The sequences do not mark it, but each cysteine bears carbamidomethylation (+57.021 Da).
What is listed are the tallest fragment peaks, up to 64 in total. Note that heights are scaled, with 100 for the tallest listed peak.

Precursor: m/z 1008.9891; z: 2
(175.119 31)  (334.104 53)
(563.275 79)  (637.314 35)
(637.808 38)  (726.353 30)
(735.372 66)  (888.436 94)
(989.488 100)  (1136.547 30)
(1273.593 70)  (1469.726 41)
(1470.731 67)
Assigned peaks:
175.119 y1
334.104 b3
563.275 y5
637.314 y11^2+
726.353 b7-H2O
735.372 y13^2+
888.436 y8
989.488 y9
1136.547 y10
1273.593 y11
1469.726 y13
1470.731 y13 13C
Rank 1: MSDLTPVHFTPLDSSVDR, 0.90
Modified residues: none | Chemical formula: C87H137N23O30S | Calculated monoisotopic mass: 2015.9622 Da | Mass error: +0.7 ppm | Matched intensity: 95% | Measured neutral mass: 2015.964 Da

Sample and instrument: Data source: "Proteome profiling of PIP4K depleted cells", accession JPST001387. Taxonomy: Homo sapiens. The sample: strain: U2OS; material: cells. The sample was digested using trypsin. Acquisition instrument: Q Exactive.